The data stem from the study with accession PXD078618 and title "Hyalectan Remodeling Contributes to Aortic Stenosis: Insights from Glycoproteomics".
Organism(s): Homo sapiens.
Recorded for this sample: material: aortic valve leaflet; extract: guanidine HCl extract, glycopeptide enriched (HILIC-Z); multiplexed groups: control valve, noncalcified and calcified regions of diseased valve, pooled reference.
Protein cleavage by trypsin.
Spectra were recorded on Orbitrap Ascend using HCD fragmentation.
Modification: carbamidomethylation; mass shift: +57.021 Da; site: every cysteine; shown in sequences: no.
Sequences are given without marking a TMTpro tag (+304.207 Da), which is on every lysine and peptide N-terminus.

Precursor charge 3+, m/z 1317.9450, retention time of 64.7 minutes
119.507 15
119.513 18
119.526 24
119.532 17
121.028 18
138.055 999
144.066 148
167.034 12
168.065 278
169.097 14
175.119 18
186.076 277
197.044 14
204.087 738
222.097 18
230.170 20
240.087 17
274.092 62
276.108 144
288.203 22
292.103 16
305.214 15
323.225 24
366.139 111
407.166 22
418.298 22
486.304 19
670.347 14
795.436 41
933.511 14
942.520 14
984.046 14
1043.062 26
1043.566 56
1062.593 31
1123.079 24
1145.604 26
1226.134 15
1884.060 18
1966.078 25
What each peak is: -
Call: no confident match
Neutral mass: 3950.813 Da